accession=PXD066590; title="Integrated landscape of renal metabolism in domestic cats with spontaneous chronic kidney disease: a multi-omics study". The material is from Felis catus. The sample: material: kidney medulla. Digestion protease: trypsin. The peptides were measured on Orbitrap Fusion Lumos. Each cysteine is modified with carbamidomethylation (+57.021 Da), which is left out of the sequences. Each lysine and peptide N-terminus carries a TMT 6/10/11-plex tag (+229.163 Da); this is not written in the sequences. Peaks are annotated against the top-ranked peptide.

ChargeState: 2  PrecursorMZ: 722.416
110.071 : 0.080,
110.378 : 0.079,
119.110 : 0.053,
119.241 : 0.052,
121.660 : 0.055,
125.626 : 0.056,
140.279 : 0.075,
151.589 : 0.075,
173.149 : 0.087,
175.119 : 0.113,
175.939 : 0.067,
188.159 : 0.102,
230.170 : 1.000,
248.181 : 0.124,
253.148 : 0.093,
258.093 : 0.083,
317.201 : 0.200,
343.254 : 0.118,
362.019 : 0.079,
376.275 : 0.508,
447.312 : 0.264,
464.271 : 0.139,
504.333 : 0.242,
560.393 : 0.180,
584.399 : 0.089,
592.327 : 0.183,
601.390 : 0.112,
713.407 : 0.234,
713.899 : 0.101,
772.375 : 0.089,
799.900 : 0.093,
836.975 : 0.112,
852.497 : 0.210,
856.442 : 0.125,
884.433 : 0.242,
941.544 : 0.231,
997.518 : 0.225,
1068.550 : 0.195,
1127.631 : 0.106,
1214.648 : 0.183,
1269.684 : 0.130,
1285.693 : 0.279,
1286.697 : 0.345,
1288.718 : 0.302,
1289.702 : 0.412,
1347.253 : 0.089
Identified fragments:
ion	m/z
intact tag	230.170
b1	317.201
y1	376.275
y2	447.312
b2	464.271
y3	560.393
b3	592.327
precursor-H2O++	713.407
precursor-NH3++	713.899
y5	852.497
a5	856.442
b5	884.433
b6	997.518
b7	1068.550
y7	1127.631
Candidate: SFQEYLAK (prob. 0.99)
Modifications: only the fixed ones; Intensity explained: 49%; Backbone bonds with an ion: 6 of 7; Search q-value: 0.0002; Observed mass: 1442.817 Da